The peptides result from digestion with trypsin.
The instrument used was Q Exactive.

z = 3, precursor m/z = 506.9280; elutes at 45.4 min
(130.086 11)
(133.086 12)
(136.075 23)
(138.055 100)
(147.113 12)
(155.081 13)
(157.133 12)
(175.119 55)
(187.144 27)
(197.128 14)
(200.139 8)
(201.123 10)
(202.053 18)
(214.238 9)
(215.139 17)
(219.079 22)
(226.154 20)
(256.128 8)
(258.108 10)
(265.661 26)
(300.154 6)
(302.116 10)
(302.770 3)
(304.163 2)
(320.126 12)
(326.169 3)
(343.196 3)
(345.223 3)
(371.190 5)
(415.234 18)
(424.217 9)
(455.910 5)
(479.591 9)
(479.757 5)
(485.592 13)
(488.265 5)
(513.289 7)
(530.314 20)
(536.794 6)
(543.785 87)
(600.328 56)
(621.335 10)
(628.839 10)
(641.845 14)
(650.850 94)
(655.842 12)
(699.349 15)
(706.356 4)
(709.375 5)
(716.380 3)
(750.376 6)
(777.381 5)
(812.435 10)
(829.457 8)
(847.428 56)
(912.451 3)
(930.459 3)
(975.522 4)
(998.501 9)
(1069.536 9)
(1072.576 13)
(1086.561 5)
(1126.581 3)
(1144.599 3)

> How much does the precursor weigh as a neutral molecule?
1517.762 Da, where the mass equals 3 times (m/z − 1.00728).

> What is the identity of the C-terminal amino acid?
The residue is arginine (R).

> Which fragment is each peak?
155.081 → b2-CH4SO
175.119 → y1
187.144 → internal TL-CO
197.128 → internal TL-H2O
215.139 → internal TL
219.079 → b2
256.128 → b3-CH4SO
258.108 → internal AGE
265.661 → y4^2+
300.154 → internal GEL
302.116 → b3-H2O
320.126 → b3
343.196 → internal TLAG
371.190 → internal LAGE
415.234 → y7^2+
479.757 → y8^2+
485.592 → precursor-CH4SO^3+
513.289 → y4-NH3
530.314 → y4
543.785 → y10^2+
600.328 → y11^2+
641.845 → y12-H2O^2+
650.850 → y12^2+
699.349 → y6-NH3
716.380 → y6
812.435 → y7-NH3
829.457 → y7
998.501 → y9-NH3
1069.536 → y10-NH3
1086.561 → y10

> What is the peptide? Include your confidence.
AM[+15.9949]TLAGELADAQRR
Posterior probability: 99%

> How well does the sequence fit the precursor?
The calculated value is m/z 506.9280, and the resulting error is +0.1 ppm.

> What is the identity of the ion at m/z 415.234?
The peak at m/z 415.234 is assigned to y7^2+, which represents the last 7 residues (LADAQRR), charge 2+.